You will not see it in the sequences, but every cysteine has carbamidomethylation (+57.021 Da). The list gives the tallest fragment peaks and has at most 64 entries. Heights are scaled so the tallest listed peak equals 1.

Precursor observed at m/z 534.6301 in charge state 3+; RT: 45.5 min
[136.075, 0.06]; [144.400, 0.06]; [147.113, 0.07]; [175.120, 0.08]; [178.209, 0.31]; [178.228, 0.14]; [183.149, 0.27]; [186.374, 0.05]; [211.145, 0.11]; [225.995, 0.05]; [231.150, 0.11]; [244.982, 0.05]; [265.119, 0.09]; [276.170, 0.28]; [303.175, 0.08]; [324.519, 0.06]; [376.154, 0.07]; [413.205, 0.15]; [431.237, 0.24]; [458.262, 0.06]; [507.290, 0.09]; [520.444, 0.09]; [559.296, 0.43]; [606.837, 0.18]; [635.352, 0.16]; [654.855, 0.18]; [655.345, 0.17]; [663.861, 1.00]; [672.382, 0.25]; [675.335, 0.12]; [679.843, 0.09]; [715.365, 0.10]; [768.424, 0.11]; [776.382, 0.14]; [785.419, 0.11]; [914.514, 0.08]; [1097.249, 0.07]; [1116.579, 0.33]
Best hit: FKPLSDK[+114.0429]IQQQR
Estimated confidence: very high
Not ruled out: none found
Mods: a diglycine remnant of ubiquitin on K7
Elemental formula: C70H116N22O21
Intensity explained: 62%
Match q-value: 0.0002
Protein match: Replication factor C subunit 4 (RFC4, P35249)
Taxon: Homo sapiens
Order not fixed by the main ion series: F1-K2, P3-L4, S5-D6
Ion assignments: y1 175.120, internal PL-CO 183.149, internal PL 211.145, b2 276.170, y2 303.175, internal PLSD 413.205, y3 431.237, y4 559.296, y10-H2O++ 654.855, internal PLSDK[+114.0429] 655.345, y10++ 663.861, y5 672.382, internal PLSDK[+114.0429]I 768.424, y6 914.514, y8 1116.579

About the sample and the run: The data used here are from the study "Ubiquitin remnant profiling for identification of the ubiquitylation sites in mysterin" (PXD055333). Organism: Homo sapiens. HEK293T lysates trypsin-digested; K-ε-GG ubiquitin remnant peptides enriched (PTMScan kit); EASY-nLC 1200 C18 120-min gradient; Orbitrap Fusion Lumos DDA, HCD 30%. Recorded for this sample: strain: HEK293T; material: cells; genotype: mysterin wild type overexpression; extract: K-ε-GG ubiquitin remnant peptide enrichment. The proteins underwent trypsin digestion. The fragmentation method was HCD, and the measurements were made on Orbitrap Fusion Lumos.